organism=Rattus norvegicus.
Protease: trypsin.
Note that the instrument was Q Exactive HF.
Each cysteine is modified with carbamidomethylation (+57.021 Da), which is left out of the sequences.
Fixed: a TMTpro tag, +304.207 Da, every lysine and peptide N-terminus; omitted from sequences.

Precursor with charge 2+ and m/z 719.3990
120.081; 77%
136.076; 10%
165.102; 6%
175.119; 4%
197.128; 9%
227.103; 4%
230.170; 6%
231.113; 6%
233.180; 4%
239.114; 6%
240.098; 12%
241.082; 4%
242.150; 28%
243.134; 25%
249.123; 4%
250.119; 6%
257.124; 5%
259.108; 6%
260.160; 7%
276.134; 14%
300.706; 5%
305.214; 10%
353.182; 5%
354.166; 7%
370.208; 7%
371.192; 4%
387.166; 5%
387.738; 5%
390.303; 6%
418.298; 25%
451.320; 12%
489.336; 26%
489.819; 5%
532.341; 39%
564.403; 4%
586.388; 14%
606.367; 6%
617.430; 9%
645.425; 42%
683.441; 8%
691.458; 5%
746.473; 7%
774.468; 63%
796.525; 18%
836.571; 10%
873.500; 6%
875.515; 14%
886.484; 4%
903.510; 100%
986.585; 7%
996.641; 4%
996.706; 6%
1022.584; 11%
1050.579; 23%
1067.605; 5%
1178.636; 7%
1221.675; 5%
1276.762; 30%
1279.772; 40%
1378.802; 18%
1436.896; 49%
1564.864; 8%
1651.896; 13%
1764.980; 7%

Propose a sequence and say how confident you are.
LNLEEFQQL
Probability: 99%
Close rivals: nothing close

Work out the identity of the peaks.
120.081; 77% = imm F
136.076; 10% = none
165.102; 6% = none
175.119; 4% = none
197.128; 9% = none
227.103; 4% = none
230.170; 6% = none
231.113; 6% = none
233.180; 4% = none
239.114; 6% = none
240.098; 12% = none
241.082; 4% = none
242.150; 28% = y2-H2O
243.134; 25% = y2-NH3
249.123; 4% = none
250.119; 6% = none
257.124; 5% = int QQ
259.108; 6% = none
260.160; 7% = y2
276.134; 14% = int FQ
300.706; 5% = none
305.214; 10% = intact tag
353.182; 5% = none
354.166; 7% = none
370.208; 7% = y3-H2O
371.192; 4% = y3-NH3
387.166; 5% = none
387.738; 5% = none
390.303; 6% = a1
418.298; 25% = b1
451.320; 12% = none
489.336; 26% = none
489.819; 5% = none
532.341; 39% = b2
564.403; 4% = none
586.388; 14% = none
606.367; 6% = none
617.430; 9% = a3
645.425; 42% = b3
683.441; 8% = none
691.458; 5% = none
746.473; 7% = a4
774.468; 63% = b4
796.525; 18% = none
836.571; 10% = none
873.500; 6% = none
875.515; 14% = a5
886.484; 4% = b5-NH3
903.510; 100% = b5
986.585; 7% = none
996.641; 4% = none
996.706; 6% = none
1022.584; 11% = a6
1050.579; 23% = b6
1067.605; 5% = none
1178.636; 7% = b7
1221.675; 5% = none
1276.762; 30% = none
1279.772; 40% = none
1378.802; 18% = none
1436.896; 49% = none
1564.864; 8% = none
1651.896; 13% = none
1764.980; 7% = none

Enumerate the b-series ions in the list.
b1, b2, b3, b4, b5, b6 and b7.

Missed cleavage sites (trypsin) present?
Missed sites: 0.

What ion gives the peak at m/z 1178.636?
The identity of the m/z 1178.636 peak is b7: the first 7 residues (LNLEEFQ), charge 1+.